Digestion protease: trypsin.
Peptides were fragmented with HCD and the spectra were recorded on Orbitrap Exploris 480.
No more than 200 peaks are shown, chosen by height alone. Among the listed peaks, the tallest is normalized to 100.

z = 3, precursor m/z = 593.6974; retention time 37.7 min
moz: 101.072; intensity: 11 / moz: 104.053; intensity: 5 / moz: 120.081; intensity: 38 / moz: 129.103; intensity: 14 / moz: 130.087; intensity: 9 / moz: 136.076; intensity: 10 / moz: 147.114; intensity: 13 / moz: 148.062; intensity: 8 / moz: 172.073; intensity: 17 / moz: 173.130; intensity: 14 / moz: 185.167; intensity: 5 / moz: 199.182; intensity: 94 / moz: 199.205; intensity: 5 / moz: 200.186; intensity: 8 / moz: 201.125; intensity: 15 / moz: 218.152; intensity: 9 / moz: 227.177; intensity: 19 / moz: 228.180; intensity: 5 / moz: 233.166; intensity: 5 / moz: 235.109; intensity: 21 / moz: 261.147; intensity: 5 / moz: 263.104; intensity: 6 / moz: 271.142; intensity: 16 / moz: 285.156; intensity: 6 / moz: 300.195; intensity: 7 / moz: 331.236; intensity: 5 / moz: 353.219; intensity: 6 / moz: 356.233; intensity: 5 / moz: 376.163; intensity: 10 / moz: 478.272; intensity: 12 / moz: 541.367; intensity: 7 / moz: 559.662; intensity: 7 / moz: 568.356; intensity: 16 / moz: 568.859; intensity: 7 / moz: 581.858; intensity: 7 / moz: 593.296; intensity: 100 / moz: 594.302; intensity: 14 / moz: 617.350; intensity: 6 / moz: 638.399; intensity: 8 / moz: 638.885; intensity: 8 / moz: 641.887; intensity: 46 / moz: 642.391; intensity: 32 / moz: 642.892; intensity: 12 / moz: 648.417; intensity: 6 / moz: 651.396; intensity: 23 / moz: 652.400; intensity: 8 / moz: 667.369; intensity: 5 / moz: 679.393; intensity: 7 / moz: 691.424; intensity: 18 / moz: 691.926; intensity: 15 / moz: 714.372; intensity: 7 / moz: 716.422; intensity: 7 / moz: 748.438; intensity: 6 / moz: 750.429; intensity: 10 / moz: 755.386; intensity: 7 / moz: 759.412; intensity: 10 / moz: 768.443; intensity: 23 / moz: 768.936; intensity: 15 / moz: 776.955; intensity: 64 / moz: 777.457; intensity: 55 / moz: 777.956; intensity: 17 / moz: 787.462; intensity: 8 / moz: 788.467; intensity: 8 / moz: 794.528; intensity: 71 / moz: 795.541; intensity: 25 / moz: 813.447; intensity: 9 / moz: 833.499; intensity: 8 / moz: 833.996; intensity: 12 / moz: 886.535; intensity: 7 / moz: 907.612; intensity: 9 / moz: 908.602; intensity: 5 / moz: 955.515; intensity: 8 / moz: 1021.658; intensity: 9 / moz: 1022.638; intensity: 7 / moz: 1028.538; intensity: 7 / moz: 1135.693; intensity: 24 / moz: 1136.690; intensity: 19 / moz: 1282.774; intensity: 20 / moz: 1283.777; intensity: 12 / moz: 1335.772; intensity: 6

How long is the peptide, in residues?
Number of residues: 16.

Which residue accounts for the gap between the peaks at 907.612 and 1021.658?
Gap of 114.046 observed, consistent with residue mass 114.043 for asparagine (N).

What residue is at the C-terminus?
Lysine (K)

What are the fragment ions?
147.114: y1
218.152: y2
331.236: y3
541.367: y5
794.528: y7
907.612: y8
1021.658: y9
1135.693: y10
568.356: y10^2
1282.774: y11
641.887: y11^2
691.424: y12^2
748.438: y13^2
776.955: y14^2
833.499: y15^2
227.177: b2
1335.772: b12
129.103: y1-H2O
130.087: y1-NH3
201.125: y2-NH3
768.443: y14-NH3^2
716.422: b13-NH3^2
199.182: a2
172.073: int GN
271.142: int GNV
285.156: int LGN
376.163: int FNN
120.081: Imm-F
200.186: a2 isotope
228.180: b2 isotope
568.859: y10^2 isotope
642.391: y11^2 isotope
642.892: y11^2 2nd isotope
691.926: y12^2 isotope
777.457: y14^2 isotope
777.956: y14^2 2nd isotope
833.996: y15^2 isotope
1136.690: y10 isotope
1283.777: y11 isotope

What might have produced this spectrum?
  LLGNVFNNIPRPLLAK	0.99

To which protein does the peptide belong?
DRTGG domain-containing protein (SAMN02745219_01242, A0A1M6EMC6, Desulfofundulus thermosubterraneus), residues 162 to 177.

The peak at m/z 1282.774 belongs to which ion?
The ion at m/z 1282.774 is y11, corresponding to the last 11 residues (FNNIPRPLLAK), charge 1+.